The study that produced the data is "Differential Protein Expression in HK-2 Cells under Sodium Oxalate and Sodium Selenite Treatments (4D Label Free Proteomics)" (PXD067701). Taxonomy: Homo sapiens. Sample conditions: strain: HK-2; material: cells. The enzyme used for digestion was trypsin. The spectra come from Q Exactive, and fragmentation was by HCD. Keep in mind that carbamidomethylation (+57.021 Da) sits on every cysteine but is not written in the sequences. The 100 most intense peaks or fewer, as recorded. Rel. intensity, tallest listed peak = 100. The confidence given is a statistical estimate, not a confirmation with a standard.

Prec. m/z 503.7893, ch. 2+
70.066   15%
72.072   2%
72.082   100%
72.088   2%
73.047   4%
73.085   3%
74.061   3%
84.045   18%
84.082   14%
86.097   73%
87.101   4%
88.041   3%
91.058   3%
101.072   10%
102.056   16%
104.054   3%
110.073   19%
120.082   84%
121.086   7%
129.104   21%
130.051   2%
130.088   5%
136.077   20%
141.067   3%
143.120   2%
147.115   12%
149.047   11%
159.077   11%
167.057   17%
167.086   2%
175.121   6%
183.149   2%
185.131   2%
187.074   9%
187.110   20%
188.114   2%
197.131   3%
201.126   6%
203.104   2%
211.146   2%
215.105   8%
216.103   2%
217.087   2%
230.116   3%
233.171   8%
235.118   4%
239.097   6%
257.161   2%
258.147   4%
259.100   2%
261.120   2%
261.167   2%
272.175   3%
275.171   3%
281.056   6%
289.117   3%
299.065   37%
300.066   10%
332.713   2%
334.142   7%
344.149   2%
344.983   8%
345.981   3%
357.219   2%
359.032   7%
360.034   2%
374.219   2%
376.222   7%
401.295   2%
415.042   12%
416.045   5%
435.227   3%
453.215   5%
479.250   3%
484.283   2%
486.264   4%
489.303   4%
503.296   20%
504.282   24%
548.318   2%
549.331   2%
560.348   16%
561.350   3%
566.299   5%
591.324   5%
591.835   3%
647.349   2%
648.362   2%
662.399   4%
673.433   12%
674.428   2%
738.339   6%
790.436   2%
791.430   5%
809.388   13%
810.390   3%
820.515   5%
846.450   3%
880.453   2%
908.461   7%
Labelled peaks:
Imm-T 74.061
Imm-Q-NH3 84.045
Imm-K-NH3 84.082
Imm-L/I 86.097
Imm-L/I isotope 87.101
a1 88.041
Imm-Q 101.072
Imm-F 120.082
Imm-F isotope 121.086
y1-H2O 129.104
y1-NH3 130.088
y1 147.115
a2 159.077
b2 187.074
y2-H2O 257.161
y2-NH3 258.147
y2 275.171
b3 334.142
y3 376.222
y4 489.303
y5 560.348
y5 isotope 561.350
y6 673.433
y7 820.515
Top hit: DAFLALTQK
Probability correct: 0.95
Other candidates: none
PTMs: none; Chemical formula: C46H75N11O14; Monoisotopic mass: 1005.5495 Da; Error: +14.4 ppm; Matched intensity: 38%; Backbone bonds with an ion: 7 of 8; From protein: Leucine--tRNA ligase, mitochondrial (LARS2, Q15031); Protein's organism: Homo sapiens; Precursor neutral mass: 1005.564 Da; Residues the ladder does not order: D1-A2